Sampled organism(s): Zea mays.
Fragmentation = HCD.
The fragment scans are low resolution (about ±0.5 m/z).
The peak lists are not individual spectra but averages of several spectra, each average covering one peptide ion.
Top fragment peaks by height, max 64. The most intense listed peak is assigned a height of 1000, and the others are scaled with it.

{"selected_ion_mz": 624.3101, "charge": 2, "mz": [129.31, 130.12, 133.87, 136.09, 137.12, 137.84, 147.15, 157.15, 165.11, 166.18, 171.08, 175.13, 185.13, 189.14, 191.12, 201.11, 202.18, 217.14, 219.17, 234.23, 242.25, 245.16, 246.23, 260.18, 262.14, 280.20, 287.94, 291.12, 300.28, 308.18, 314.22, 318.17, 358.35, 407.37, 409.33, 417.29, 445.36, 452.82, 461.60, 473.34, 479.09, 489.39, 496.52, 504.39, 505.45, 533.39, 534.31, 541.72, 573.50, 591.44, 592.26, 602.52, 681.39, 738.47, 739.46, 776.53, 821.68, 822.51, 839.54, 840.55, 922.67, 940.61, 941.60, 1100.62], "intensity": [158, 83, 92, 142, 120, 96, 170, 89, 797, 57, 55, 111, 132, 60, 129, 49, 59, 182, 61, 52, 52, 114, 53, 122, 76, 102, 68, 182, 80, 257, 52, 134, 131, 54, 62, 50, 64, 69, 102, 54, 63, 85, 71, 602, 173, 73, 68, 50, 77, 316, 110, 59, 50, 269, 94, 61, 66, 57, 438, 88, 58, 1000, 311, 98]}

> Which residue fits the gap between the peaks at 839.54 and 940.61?
The two peaks differ by 101.07; this matches threonine (T), residue mass 101.05.

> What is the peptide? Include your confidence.
FC[Carbamidomethyl]TTFSPFLK, probability 0.99

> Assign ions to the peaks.
y1 147.15
y2 260.18
y3 407.37
y4 504.39
y5 591.44
y6 738.47
y7 839.54
y8 940.61
y9 1100.62
b2 308.18
b3 409.33
y2-H2O 242.25
y5-H2O 573.50
y8-H2O 922.67
b2-NH3 291.12
a2 280.20
y4 M+1 505.45
y5 M+1 592.26
y6 M+1 739.46
y7 M+1 840.55
y8 M+1 941.60

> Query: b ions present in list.
b2 and b3.

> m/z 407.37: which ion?
The ion y3 gives the peak at m/z 407.37; it corresponds to the last 3 residues (FLK), charge 1+.

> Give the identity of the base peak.
The m/z 940.61 peak is y8, meaning the last 8 residues (TTFSPFLK), charge 1+.

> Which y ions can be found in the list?
y1, y2, y3, y4, y5, y6, y7, y8 and y9.